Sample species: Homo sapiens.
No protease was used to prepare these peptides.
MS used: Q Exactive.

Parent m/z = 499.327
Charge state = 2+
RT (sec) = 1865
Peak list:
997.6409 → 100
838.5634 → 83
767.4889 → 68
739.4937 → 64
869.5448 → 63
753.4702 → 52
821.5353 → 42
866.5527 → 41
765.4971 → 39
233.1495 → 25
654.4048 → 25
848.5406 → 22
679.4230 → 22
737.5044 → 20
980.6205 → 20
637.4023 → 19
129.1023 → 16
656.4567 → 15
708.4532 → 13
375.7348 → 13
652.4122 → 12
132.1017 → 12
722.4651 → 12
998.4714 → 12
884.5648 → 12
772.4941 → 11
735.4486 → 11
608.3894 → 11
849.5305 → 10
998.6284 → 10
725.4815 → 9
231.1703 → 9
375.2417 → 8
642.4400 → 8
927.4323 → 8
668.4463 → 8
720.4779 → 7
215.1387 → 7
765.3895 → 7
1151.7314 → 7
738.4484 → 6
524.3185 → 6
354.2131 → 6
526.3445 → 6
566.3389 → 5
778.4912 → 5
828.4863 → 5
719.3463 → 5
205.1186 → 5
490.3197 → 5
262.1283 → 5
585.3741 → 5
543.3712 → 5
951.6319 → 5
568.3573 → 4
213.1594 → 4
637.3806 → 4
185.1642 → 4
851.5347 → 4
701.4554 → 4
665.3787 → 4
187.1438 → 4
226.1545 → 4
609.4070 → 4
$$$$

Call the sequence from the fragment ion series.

The precursor sits at m/z 499.327 with charge 2+, so the neutral mass is 996.639 Da.

The y ions, taken from the C-terminus, build up from water plus a proton (19.018):
y1 132.1017: +113.0839 = L/I
y2 233.1495: +101.0478 = T
y? 701.4554: +468.3059 = a gap of unknown composition
y? 772.4941: +71.0387 = A
y? 869.5448: +97.0507 = P
Whole peptide (MH+) minus the last y ion: 128.10 = K

b ladder from the N-terminus, baseline proton = 1.007:
b2 226.1545: +225.1472 = maybe K + P; order not shown
b? 354.2131: +128.0586 = maybe Q, or A + G; order not shown
b? 652.4122: +298.1991 = a gap of unknown composition
b? 765.4971: +113.0849 = L/I
b? 866.5527: +101.0556 = T
Beyond the last b ion, up to the whole peptide (MH+, less water): 113.08 = L/I

b 354.2131 plus y 701.4554 differs from the neutral mass plus two protons by 57.01 = G

Combined: KPAG[gap 298.1991]LTL. These steps give only the mass of each gap. I and L are not distinguished.

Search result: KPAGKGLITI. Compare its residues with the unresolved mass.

KGL weighs 298.200, for the gap of 298.1991.
Its calculated mass is 996.633 Da, and the precursor gives 996.639.

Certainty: fairly high
Ions assigned: 132.1017 [y(1)] | 215.1387 [y(2)-H2O] | 226.1545 [b(2)] | 233.1495 [y(2)] | 354.2131 [b(4)] | 490.3197 [precursor-H2O^2] | 524.3185 [PAGKGL internal] | 652.4122 [b(7)] | 701.4554 [y(7)] | 737.5044 [a(8)] | 765.4971 [b(8)] | 772.4941 [y(8)] | 848.5406 [b(9)-H2O] | 851.5347 [y(9)-H2O] | 866.5527 [b(9)] | 869.5448 [y(9)] | 997.6409 [precursor]